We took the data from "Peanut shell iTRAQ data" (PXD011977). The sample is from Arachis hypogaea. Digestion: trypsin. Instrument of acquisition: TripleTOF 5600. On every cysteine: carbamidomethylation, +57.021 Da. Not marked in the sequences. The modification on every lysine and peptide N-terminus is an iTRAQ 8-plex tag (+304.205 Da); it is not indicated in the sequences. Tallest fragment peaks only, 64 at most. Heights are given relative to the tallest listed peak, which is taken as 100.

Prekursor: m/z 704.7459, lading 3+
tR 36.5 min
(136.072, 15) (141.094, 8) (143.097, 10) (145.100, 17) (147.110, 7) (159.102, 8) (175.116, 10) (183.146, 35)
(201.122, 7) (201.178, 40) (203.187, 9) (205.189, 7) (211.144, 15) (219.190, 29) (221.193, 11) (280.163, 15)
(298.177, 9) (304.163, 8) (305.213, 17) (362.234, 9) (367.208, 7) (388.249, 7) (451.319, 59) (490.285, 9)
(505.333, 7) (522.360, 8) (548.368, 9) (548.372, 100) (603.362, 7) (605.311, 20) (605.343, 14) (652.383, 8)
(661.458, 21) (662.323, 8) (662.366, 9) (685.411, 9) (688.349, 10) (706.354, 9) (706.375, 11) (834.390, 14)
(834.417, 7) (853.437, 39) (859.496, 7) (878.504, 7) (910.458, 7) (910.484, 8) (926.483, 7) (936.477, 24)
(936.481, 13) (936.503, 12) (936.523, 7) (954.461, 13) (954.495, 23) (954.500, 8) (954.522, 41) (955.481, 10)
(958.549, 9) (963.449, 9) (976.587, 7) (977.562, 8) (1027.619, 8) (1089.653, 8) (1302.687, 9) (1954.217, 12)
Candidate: GQDTFTPISSILPK
Match probability: 99%
Elemental formula: C82[13C]14H158N22[15N]2O28 | Calculated mass: 2111.2088 Da | Intensity explained: 38% | Backbone bonds with an ion: 9 of 13 | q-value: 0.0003 | Measured neutral mass: 2111.216 Da | Order taken from the database: P7-I11
Fragment annotation: y1 = 451.319, y2 = 548.372, y3 = 661.458, b1 = 362.234, b2 = 490.285, b3 = 605.311, b4 = 706.375, b5 = 853.437, b6 = 954.495, b4-H2O = 688.349, b6-H2O = 936.477, int(PIS) = 298.177, whole tag = 305.213